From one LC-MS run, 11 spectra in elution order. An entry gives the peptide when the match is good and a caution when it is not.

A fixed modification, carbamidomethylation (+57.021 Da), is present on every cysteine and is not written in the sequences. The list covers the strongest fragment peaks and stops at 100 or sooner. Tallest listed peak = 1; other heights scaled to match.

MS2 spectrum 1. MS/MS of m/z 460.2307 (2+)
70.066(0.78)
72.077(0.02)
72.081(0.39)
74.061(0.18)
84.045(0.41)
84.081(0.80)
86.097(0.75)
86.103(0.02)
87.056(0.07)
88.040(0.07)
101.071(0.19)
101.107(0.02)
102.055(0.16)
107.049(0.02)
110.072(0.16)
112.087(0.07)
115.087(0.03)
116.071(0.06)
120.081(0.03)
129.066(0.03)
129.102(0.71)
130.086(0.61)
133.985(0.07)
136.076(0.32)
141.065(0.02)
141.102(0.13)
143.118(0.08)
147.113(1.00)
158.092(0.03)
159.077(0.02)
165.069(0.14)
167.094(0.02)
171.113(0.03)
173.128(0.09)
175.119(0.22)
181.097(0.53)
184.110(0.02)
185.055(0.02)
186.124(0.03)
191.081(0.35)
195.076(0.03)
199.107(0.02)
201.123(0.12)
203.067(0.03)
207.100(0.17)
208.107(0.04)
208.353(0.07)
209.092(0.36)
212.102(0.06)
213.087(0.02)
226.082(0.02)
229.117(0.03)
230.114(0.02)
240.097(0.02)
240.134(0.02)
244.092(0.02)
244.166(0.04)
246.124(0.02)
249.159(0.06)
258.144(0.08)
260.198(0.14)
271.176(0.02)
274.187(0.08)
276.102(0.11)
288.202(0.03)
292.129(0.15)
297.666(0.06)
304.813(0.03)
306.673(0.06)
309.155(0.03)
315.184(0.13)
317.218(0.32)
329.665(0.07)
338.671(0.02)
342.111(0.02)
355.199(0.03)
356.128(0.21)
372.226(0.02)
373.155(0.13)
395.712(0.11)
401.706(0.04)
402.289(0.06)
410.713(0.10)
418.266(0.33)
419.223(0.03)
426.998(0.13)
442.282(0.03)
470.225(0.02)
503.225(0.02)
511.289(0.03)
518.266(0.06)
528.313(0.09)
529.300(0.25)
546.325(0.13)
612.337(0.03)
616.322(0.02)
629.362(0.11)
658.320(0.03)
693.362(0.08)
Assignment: EPM[Oxidation]QTGIK
ID confidence: 99%
Could also be: -
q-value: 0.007
Stretches of unproven order: none
Fragment assignments: Imm-P at 70.066 | Imm-T at 74.061 | Imm-E-H2O at 84.045 | Imm-K-NH3 at 84.081 | Imm-L/I at 86.097 | Imm-Q at 101.071 | Imm-K at 101.107 | a1 at 102.055 | y1-H2O at 129.102 | y1-NH3 at 130.086 | int TG-H2O at 141.065 | int GI-CO at 143.118 | y1 at 147.113 | int TG at 159.077 | int GI at 171.113 | a2 at 199.107 | y4-NH3++ at 201.123 | b2-H2O at 209.092 | int QT-H2O at 212.102 | int QT at 230.114 | y2 at 260.198 | int M[Oxidation]Q at 276.102 | y3 at 317.218 | y6-NH3++ at 338.671 | b3-H2O at 356.128 | int PM[Oxidation]Q at 373.155 | y7++ at 395.712 | y4 at 418.266 | y5-H2O at 528.313 | y5-NH3 at 529.300 | y5 at 546.325 | y6-CH4SO at 629.362 | y6 at 693.362

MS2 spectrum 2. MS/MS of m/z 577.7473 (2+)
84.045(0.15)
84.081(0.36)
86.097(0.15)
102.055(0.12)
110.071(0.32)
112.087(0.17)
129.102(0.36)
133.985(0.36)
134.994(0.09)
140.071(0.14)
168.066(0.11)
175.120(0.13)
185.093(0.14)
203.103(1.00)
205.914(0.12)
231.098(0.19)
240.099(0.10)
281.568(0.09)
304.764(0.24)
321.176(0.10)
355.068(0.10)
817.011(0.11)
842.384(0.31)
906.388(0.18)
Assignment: unassigned

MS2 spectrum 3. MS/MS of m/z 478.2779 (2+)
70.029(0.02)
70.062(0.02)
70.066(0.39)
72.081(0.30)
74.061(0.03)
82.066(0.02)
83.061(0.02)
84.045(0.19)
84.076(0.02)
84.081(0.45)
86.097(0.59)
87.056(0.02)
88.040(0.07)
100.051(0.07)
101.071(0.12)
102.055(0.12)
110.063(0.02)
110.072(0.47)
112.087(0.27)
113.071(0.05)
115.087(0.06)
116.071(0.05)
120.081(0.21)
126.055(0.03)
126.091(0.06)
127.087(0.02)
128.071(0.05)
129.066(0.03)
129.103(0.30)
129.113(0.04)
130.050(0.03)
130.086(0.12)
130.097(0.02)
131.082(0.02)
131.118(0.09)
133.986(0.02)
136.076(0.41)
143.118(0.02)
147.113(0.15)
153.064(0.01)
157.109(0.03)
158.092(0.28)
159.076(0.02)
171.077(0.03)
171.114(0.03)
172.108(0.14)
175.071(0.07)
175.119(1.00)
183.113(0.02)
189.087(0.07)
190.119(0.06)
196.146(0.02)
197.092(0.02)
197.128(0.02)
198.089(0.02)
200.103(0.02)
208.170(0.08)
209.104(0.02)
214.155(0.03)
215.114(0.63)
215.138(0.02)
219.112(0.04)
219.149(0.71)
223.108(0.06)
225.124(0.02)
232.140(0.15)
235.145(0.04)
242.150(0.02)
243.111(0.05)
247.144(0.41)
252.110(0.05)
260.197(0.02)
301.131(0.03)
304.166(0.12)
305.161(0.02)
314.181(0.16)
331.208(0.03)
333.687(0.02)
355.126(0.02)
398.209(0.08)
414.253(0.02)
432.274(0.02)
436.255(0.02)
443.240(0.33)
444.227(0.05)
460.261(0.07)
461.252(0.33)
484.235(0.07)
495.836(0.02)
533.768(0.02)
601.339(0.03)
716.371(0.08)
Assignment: unknown

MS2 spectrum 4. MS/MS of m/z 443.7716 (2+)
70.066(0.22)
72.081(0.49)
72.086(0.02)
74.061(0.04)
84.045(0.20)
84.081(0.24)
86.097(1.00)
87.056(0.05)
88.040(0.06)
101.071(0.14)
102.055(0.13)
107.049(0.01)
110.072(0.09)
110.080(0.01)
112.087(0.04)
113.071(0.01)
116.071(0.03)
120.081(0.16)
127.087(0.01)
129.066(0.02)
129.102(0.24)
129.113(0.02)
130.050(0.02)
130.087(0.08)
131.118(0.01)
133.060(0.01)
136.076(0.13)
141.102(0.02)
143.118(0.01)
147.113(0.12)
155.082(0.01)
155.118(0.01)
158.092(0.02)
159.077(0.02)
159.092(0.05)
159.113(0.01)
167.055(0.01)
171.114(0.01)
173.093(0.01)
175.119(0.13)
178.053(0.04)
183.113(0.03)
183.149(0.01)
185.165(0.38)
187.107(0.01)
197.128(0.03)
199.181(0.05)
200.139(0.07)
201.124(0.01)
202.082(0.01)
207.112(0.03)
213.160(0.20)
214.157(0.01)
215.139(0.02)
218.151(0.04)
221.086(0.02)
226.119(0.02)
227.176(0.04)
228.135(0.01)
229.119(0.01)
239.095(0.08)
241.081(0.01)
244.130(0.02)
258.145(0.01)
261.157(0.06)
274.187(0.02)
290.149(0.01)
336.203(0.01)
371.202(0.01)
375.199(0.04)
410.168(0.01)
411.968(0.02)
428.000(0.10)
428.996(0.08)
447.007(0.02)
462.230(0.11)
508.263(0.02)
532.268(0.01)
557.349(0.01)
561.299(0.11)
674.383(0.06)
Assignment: VLIVSNNK
ID confidence: 99%
Could also be: -
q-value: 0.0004
Stretches of unproven order: V1-L2
Fragment assignments: Imm-V at 72.081 | Imm-K-NH3 at 84.081 | Imm-L/I at 86.097 | Imm-N at 87.056 | y1-H2O at 129.102 | y1-NH3 at 130.087 | y1 at 147.113 | int VS-CO at 159.113 | a2 at 185.165 | int VS at 187.107 | int LI-CO at 199.181 | int SN at 202.082 | b2 at 213.160 | int LI at 227.176 | y2-NH3 at 244.130 | y2 at 261.157 | y3 at 375.199 | y4 at 462.230 | y5 at 561.299 | y6 at 674.383

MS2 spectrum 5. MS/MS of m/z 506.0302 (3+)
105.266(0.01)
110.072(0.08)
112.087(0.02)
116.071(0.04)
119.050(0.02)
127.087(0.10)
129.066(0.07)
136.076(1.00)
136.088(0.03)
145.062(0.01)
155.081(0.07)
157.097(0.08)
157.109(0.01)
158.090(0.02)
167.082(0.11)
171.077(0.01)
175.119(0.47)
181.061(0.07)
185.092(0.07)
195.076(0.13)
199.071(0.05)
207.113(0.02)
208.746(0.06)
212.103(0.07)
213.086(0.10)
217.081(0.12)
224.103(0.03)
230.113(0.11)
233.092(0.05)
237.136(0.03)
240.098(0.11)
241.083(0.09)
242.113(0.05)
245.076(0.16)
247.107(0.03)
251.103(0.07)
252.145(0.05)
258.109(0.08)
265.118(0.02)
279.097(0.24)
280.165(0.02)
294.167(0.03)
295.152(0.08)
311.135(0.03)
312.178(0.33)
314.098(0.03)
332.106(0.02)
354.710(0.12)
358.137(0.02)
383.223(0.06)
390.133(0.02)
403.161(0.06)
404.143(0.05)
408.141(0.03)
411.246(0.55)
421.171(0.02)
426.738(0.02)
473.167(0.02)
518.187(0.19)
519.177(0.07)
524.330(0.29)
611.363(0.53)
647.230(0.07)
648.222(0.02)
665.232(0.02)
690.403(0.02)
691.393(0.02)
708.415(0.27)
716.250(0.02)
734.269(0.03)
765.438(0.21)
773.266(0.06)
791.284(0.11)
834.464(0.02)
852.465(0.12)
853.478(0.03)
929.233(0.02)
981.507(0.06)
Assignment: no peptide assigned

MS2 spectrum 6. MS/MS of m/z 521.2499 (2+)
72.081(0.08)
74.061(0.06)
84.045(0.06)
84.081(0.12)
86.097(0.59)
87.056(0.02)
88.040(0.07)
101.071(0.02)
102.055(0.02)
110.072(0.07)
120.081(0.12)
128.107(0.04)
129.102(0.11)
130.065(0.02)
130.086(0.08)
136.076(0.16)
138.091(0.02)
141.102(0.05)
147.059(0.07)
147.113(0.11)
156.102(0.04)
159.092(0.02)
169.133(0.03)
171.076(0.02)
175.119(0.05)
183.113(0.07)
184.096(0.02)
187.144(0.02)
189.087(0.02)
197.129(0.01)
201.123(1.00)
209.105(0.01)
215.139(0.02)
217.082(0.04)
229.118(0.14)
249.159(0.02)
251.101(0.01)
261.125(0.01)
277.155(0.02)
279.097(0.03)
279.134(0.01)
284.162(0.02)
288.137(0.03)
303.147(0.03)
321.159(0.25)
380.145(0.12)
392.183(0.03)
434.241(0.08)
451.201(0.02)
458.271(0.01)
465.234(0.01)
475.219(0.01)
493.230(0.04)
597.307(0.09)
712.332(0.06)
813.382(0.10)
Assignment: no peptide assigned

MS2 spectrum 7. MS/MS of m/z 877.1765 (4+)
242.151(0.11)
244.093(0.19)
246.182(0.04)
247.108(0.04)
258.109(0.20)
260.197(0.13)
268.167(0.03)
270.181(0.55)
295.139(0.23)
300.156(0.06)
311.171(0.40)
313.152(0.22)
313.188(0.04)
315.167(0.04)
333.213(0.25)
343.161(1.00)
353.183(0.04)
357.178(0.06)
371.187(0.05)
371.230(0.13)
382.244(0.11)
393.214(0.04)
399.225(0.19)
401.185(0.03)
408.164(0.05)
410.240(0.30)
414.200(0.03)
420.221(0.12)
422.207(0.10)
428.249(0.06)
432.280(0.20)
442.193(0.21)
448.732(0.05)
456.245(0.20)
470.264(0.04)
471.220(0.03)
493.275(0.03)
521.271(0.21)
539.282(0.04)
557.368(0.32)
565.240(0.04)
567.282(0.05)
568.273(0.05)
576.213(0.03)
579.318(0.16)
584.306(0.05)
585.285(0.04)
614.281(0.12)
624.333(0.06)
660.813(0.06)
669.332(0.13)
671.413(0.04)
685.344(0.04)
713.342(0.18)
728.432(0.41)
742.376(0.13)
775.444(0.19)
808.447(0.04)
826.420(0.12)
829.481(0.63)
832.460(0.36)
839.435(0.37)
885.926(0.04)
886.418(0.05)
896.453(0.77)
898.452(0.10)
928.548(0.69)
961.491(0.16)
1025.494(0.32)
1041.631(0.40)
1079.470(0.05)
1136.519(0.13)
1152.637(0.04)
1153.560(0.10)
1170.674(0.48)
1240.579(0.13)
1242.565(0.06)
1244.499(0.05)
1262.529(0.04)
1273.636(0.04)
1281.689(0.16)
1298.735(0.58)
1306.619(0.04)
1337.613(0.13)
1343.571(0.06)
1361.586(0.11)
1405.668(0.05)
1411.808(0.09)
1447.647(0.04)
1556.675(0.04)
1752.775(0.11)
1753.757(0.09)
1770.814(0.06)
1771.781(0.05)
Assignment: GLVEPVNVVDNGDGTHTVTYTPSQEGPYM[Oxidation]VSVK
ID confidence: 90%
Could also be: -
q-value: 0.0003
Stretches of unproven order: G1-V3, P5-V8, V9-D10, N11-T21, V32-K33
Fragment assignments: y2 at 246.182 | b3 at 270.181 | int PSQ-H2O at 295.139 | int PVN at 311.171 | int PSQ at 313.152 | int VNV at 313.188 | y3 at 333.213 | a4 at 371.230 | b4 at 399.225 | int PVNV at 410.240 | int TPSQ at 414.200 | y7++ at 420.221 | y4 at 432.280 | int PSQE at 442.193 | y8++ at 448.732 | y10-H2O++ at 568.273 | y5 at 579.318 | int PVNVVD at 624.333 | y12-NH3++ at 660.813 | y12++ at 669.332 | y6 at 742.376 | b8 at 808.447 | y8-CH4SO at 832.460 | y7 at 839.435 | y8 at 896.453 | y9 at 1025.494 | y10-NH3 at 1136.519 | y10 at 1153.560 | y11 at 1240.579 | y23++ at 1242.565 | y12-CH4SO at 1273.636 | y27-NH3++ at 1447.647
Likely co-fragmented peptide: VDQIQEIVTGNPTVIK/2 at m/z 877.49, with y2 at 260.197 | b3 at 343.161 | b4 at 456.245 | y5 at 557.368 | b5 at 584.306 | y6 at 671.413 | b6 at 713.342 | y7 at 728.432 | y8 at 829.481 | y9 at 928.548 | y10 at 1041.631 | y11 at 1170.674 | y12 at 1298.735 | y13 at 1411.808

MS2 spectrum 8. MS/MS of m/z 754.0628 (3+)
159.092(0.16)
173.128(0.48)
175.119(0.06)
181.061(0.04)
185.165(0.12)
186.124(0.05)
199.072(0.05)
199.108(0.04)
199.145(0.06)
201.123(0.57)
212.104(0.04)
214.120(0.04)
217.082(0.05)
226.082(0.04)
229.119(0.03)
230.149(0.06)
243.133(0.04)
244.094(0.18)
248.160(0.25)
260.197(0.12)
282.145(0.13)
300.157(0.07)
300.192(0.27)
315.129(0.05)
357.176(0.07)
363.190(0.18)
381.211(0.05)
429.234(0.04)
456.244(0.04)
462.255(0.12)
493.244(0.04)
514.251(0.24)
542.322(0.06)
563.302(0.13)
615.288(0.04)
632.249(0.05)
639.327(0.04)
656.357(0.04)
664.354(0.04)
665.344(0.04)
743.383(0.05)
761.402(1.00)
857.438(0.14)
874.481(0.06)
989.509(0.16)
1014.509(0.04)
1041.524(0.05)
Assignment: SLVLENVTDTAQDIPTTVDTK
ID confidence: 90%
Could also be: -
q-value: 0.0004
Stretches of unproven order: S1-L2, L4-E5, V7-Q12, T20-K21
Fragment assignments: a2 at 173.128 | int NV-CO at 186.124 | int TD-H2O at 199.072 | int PT at 199.108 | b2 at 201.123 | int NV at 214.120 | int TD at 217.082 | int EN-H2O at 226.082 | int DI at 229.119 | y2-H2O at 230.149 | int LE at 243.133 | int EN at 244.094 | y2 at 248.160 | int PTT-H2O at 282.145 | int PTT at 300.157 | b3 at 300.192 | int AQD at 315.129 | int LEN at 357.176 | y3 at 363.190 | y7++ at 381.211 | y8-NH3++ at 429.234 | int VLEN at 456.244 | y4 at 462.255 | int PTTVD at 514.251 | b5 at 542.322 | y5 at 563.302 | b6-NH3 at 639.327 | b6 at 656.357 | y6 at 664.354 | y7-H2O at 743.383 | y7 at 761.402 | y8 at 874.481 | y9 at 989.509

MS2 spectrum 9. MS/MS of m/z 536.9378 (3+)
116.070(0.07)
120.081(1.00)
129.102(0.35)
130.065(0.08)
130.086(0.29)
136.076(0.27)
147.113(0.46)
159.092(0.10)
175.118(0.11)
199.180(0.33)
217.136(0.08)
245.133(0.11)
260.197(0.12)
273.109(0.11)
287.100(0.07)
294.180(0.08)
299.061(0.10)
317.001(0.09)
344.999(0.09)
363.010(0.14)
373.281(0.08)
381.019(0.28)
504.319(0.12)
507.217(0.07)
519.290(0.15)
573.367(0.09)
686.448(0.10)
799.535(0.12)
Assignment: none found

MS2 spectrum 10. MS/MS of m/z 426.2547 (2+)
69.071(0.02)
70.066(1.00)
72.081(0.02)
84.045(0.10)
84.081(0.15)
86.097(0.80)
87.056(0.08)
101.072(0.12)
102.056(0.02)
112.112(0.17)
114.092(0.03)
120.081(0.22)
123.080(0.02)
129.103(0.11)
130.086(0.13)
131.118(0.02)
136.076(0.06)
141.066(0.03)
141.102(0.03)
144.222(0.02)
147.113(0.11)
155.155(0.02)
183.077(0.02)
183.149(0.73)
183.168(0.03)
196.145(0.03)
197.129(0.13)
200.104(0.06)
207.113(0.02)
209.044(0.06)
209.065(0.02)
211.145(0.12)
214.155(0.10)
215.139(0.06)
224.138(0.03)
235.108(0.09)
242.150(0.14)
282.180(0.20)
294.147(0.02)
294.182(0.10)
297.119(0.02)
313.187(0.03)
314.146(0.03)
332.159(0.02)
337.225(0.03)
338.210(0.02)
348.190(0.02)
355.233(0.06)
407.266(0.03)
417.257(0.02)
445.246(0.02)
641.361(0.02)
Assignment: unassigned

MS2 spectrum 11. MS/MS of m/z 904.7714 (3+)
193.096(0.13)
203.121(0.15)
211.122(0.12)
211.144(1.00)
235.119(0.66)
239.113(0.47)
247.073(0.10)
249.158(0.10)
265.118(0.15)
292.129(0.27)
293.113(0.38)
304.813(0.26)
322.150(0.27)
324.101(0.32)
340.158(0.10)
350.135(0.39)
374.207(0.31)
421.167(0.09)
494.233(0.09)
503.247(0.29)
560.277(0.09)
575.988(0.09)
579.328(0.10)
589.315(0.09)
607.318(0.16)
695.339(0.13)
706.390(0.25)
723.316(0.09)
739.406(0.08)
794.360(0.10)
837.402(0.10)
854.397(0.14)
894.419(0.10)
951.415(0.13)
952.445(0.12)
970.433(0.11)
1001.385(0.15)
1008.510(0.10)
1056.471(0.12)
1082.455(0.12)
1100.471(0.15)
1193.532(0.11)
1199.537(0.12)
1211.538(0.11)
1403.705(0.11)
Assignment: unassigned

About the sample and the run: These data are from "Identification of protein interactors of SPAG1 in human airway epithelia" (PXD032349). Source organism: Homo sapiens. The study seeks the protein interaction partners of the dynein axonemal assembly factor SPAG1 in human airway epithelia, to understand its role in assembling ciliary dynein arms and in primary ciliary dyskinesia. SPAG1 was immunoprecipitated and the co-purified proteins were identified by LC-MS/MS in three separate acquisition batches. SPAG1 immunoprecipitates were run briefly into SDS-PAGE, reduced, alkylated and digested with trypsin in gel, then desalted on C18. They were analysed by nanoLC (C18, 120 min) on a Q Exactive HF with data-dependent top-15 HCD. The proteins underwent trypsin digestion. Peptides were fragmented with HCD and the spectra were recorded on Q Exactive HF.